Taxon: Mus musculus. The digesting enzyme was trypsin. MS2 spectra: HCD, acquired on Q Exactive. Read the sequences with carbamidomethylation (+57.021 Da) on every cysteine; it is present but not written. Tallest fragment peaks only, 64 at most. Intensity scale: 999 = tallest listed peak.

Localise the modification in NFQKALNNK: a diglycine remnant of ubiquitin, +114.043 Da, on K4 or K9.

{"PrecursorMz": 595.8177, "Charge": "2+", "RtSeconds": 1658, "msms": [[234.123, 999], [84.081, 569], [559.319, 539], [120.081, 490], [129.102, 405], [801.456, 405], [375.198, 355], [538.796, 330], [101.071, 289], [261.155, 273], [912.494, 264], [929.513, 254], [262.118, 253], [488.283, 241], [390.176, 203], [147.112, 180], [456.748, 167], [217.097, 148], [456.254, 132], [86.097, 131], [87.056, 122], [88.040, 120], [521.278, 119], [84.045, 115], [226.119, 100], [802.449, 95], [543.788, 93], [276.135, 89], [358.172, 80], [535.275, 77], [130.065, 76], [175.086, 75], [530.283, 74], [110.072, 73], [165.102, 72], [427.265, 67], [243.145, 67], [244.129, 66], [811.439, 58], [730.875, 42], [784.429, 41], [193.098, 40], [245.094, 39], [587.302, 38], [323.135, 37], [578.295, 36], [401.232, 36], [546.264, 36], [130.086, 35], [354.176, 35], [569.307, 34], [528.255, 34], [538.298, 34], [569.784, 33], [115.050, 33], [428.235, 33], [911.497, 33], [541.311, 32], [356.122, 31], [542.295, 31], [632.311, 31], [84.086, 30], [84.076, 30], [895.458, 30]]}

Checked against y1 at 147.112, y4 at 488.283 and y5 at 559.319: K4 fits, no fit for K9. Modification site K4, peptide NFQK[+114.0429]ALNNK.

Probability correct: 99%
Ion assignments:
imm(Q-NH3) 84.045
imm(K-NH3) 84.081
imm(L/I) 86.097
a1 87.056
imm(Q) 101.071
imm(F) 120.081
y1-H2O 129.102
y1-NH3 130.086
y1 147.112
a2 234.123
y2-H2O 243.145
y2-NH3 244.129
b2-NH3 245.094
y2 261.155
b2 262.118
int FQ 276.135
y3-NH3 358.172
y3 375.198
b3 390.176
y6 2+ 401.232
int K[+114.0429]AL 427.265
y7-NH3 2+ 456.748
y4 488.283
y8-NH3 2+ 530.283
y8 2+ 538.796
int K[+114.0429]ALN 541.311
y5-NH3 542.295
y5 559.319
prec-NH3 2+ 587.302
b4 632.311
y6-NH3 784.429
y6 801.456
y7-NH3 912.494
y7 929.513